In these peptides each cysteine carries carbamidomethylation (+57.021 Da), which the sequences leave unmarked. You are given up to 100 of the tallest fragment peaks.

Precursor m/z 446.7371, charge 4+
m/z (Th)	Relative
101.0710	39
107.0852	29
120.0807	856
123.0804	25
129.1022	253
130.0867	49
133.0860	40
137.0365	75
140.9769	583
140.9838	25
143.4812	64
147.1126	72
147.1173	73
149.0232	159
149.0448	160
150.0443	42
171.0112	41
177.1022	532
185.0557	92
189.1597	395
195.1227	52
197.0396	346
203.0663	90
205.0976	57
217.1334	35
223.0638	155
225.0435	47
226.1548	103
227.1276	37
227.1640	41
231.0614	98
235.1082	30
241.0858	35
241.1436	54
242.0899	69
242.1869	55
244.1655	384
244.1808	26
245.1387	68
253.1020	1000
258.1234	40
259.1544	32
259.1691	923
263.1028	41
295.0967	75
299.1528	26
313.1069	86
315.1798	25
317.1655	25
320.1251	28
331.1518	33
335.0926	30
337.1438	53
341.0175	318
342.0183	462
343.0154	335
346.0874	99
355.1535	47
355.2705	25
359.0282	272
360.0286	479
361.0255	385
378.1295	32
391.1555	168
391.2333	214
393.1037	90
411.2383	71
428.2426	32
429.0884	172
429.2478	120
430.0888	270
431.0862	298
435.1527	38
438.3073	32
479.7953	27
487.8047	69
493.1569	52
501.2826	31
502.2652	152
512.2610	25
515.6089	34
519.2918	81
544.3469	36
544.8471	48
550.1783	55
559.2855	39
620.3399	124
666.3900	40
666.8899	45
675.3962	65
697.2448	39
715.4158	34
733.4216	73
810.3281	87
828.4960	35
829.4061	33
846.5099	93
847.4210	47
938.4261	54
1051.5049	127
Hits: {"GFDDDFIKLLTQFPK": 0.99}
Modifications: none; Precursor error: +0.0 ppm; Matched intensity: 31%; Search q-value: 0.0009; Order not shown by the fragments: G1-F2
Ion assignments: 101.0710 (imm(Q)), 120.0807 (imm(F)), 129.1022 (y1-H2O), 130.0867 (y1-NH3), 147.1126 (y1), 177.1022 (a2), 205.0976 (b2), 226.1548 (y2-H2O), 244.1655 (y2), 320.1251 (b3), 346.0874 (DDD internal), 355.2705 (IKL internal), 378.1295 (FDD internal), 391.2333 (y3), 435.1527 (b4), 487.8047 (y8^2), 493.1569 (FDDD internal), 501.2826 (y4-H2O), 502.2652 (y4-NH3), 519.2918 (y4), 544.3469 (y9^2), 544.8471 (y9^2 iso1), 550.1783 (b5), 620.3399 (y5), 666.3900 (y11-H2O^2), 666.8899 (y11-H2O^2 iso1), 675.3962 (y11^2), 697.2448 (b6), 715.4158 (y6-H2O), 733.4216 (y6), 810.3281 (b7), 828.4960 (y7-H2O), 846.5099 (y7), 938.4261 (b8), 1051.5049 (b9)

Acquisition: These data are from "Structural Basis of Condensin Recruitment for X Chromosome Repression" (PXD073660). The sample was taken from Caenorhabditis elegans. Experimental condition: treatment: BS3 cross-linking; dose: 0.5 mM BS3; extract: in-gel trypsin digest of cross-linked bands. Protein digestion was performed with trypsin. Recorded on Orbitrap Ascend.